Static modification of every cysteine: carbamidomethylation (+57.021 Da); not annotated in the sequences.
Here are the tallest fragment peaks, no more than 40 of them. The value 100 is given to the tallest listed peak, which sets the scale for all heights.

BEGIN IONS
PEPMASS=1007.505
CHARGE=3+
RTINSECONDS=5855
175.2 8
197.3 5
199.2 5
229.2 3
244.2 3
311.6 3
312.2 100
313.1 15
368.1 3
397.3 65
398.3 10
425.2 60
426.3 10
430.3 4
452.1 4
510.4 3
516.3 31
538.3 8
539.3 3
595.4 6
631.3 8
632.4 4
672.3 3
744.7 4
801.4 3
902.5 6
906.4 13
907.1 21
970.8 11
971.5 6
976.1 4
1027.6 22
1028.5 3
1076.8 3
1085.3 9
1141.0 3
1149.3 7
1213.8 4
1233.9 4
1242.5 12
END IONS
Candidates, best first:
1) [Delta:H(2)C(2)]-LGDLIGEQDIEPLLQAANSDRDDAQAAR (90%)
Mods: an acetaldehyde adduct on the N-terminus
Calculated mass: 3019.4847 Da
Backbone bonds with an ion: 16 of 27
Stretches of unproven order: L1-G2, P12-L13, Q15-D20, R21-D22, A24-A27
Peak assignments: b3 312.2, a4 397.3, b4 425.2, y5 516.3, y19 2+ 1027.6, y17 2+ 906.4, y23 2+ 1242.5, y18 2+ 970.8, b4 13C 426.3, y20 2+ 1085.3, b5 538.3, y6 631.3, y1 175.2, y21 2+ 1149.3, b6 595.4, y8 902.5, b2 197.3, y6 13C 632.4, y22 2+ 1213.8, y14 2+ 744.7, y2-NH3 229.2, b5 13C 539.3, a5 510.4, y15 2+ 801.4

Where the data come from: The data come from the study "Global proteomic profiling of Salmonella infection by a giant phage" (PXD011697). The sample originates from Salmonella phage SPN3US. The sample: material: cells; medium: M9CA medium with glucose. Peptides were generated by digestion with trypsin. The data come from Orbitrap Fusion Lumos. The fragment scans are low resolution (about ±0.5 m/z).